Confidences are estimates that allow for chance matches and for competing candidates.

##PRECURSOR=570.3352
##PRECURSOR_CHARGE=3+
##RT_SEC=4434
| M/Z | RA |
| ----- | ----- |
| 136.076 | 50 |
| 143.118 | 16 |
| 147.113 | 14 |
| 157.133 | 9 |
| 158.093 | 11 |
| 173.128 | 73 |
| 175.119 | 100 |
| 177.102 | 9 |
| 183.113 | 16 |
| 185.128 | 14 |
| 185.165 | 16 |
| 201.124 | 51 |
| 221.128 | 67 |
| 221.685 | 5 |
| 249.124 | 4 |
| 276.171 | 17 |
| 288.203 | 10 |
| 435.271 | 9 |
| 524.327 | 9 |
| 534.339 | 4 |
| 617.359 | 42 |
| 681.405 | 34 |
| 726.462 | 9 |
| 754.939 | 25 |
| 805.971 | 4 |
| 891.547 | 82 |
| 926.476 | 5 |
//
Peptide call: VTFKAN(+0.98)RPFLVFIR
Estimated probability: 0.98
Also possible: none found
Chemical formula: C83H129N21O18
Precursor error: +0.8 ppm
Source protein: Antithrombin-III (SERPINC1, P01008)
Residues: 432-445
Protein's organism: Homo sapiens
Neutral mass: 1707.984 Da
Peak annotations: 175.119 = y1+ +R, 288.203 = y2+ +I, 435.271 = y3+ +F, 534.339 = y4+ +V, 891.547 = y7+ +PFL, 524.327 = y8++ +R, 617.359 = y10++ +AN(+0.98), 681.405 = y11++ +K, 754.939 = y12++ +F, 201.124 = b2+ +VT, 158.093 = y1-NH3+, 183.113 = b2-H2O+, 173.128 = a2+, 221.128 = internal TF-CO, 249.124 = internal TF, 276.171 = internal FK

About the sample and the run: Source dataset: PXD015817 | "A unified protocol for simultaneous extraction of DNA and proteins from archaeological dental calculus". The sample comes from Homo sapiens. The sample: material: archaeological dental calculus. The proteins were cleaved with trypsin. Recorded on Q Exactive.